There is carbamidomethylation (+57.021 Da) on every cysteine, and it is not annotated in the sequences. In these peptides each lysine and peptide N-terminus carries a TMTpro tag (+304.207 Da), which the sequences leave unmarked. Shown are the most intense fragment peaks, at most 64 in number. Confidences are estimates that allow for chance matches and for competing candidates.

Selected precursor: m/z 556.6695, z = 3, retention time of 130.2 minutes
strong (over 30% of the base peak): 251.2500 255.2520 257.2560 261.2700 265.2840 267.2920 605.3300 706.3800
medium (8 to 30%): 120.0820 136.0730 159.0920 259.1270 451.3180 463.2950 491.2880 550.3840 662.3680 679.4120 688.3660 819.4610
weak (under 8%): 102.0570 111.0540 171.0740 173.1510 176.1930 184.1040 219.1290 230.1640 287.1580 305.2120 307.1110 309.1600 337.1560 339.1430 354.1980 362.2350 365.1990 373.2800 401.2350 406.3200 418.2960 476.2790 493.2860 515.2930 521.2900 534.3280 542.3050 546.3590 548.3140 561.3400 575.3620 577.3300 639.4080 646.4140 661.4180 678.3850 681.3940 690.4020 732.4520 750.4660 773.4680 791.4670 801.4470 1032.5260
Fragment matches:
mz,ion
451.3180,y1 +K
550.3840,y2 +V
679.4120,y3 +E
750.4660,y4 +A
491.2880,b1 +W
605.3300,b2 +N
706.3800,b3 +T
819.4610,b4 +L
661.4180,y3-H2O
732.4520,y4-H2O
688.3660,b3-H2O
801.4470,b4-H2O
463.2950,a1
577.3300,a2
678.3850,a3
791.4670,a4
159.0920,immonium W
305.2120,cleaved tag
Peptide: WNTLVAEVK (prob. 99%)
Mods: only the fixed ones; Chemical formula: C65[13C]14H128N14[15N]4O20; Calculated mass: 1666.9903 Da; Precursor mass error: -2.2 ppm; Matched intensity: 26%; Backbone bonds with an ion: 8 of 8; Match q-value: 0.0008; Observed mass: 1666.987 Da; Order not shown by the fragments: none

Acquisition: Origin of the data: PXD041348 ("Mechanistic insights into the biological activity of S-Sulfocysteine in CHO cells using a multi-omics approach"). Organism: Cricetulus griseus. Sample conditions: run type: fraction series; strain: CHO-K1 GS; material: cells; extract: tryptic peptides, high pH reversed-phase fraction; fraction: fraction 4. Peptides were generated by digestion with trypsin. Measurements were performed with timsTOF Pro as the instrument.